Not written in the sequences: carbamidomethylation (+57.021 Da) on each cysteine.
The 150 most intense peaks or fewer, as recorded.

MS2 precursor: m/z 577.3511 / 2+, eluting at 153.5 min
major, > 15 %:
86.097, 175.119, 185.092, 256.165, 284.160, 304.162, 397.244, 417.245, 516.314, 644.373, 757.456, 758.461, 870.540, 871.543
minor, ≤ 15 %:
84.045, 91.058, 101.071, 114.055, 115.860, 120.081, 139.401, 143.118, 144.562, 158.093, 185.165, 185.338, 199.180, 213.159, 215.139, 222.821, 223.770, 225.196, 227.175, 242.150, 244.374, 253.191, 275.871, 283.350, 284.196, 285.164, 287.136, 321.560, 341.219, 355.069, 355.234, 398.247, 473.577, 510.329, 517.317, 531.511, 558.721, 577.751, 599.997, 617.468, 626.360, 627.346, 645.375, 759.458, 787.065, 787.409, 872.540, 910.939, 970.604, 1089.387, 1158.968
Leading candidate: [Acetyl]-AAVLLQVLER
Confidence in the match: confident
Lower-ranked matches: none
Elemental formula: C52H92N14O15; Explained intensity: 86%; Bonds covered: 9 of 9; From protein: Translocated promoter region a, nuclear basket protein (LOC127363989, A0A8P4GGC1); Location: 13-22; Measured neutral mass: 1152.688 Da; Stretches of unproven order: none
Matched peaks:
84.045 immonium E-H2O
86.097 immonium L/I
101.071 immonium Q
114.055 b1+
158.093 y1-NH3+
175.119 y1+
185.092 b2+
185.165 internal VL-CO
199.180 internal LL-CO
213.159 internal VL
227.175 internal LL
242.150 internal LQ
256.165 a3+
284.160 b3+
284.196 internal AVL
285.164 b3+ isotope
287.136 y2-NH3+
304.162 y2+
341.219 internal LQV
355.234 internal LLQ
397.244 b4+
398.247 b4+ isotope
417.245 y3+
510.329 b5+
516.314 y4+
517.317 y4+ isotope
626.360 y5-H2O+
627.346 y5-NH3+
644.373 y5+
645.375 y5+ isotope
757.456 y6+
758.461 y6+ isotope
759.458 y6+ 2nd isotope
870.540 y7+
871.543 y7+ isotope
872.540 y7+ 2nd isotope

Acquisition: The sample was taken from Dicentrarchus labrax. Experimental condition: material: liver; time: 85 days of feeding. Digestion of the proteins employed trypsin. The spectra were recorded on Q Exactive.